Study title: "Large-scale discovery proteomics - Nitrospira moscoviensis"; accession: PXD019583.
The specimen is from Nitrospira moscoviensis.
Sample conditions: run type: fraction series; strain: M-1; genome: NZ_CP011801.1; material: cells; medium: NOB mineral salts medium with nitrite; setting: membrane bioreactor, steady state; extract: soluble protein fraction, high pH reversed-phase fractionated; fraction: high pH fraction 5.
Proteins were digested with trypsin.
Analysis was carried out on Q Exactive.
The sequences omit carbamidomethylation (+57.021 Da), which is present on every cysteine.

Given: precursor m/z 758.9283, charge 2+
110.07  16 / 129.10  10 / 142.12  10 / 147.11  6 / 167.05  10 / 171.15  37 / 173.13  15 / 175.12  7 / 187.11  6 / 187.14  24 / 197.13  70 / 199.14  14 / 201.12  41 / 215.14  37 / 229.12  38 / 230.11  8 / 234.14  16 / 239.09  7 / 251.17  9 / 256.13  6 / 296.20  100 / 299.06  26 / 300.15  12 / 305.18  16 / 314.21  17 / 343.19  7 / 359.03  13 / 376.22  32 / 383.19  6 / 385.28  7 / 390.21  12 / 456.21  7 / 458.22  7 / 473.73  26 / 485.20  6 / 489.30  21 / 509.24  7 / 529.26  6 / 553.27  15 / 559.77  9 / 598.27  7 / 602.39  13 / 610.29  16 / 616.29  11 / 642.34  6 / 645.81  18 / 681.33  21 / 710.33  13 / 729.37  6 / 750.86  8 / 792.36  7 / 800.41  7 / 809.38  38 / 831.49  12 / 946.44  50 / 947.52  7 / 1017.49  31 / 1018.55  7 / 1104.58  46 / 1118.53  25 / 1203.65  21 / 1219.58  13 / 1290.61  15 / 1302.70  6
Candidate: LTVVSADTQLLAASK (very high)
Precursor mass error: -5.8 ppm | Taxon: Nitrospira moscoviensis | Neutral mass: 1515.842 Da | Residues the ladder does not order: L1-T2, S5-D7, T8-Q9
Fragment ions:
* 129.10 = y1-H2O
* 147.11 = y1
* 187.14 = a2
* 197.13 = b2-H2O
* 215.14 = b2
* 230.11 = internal AAS
* 234.14 = y2
* 296.20 = b3-H2O
* 305.18 = y3
* 314.21 = b3
* 343.19 = internal TQL
* 376.22 = y4
* 458.22 = internal DTQL
* 489.30 = y5
* 602.39 = y6
* 831.49 = y8
* 1104.58 = y11
* 1203.65 = y12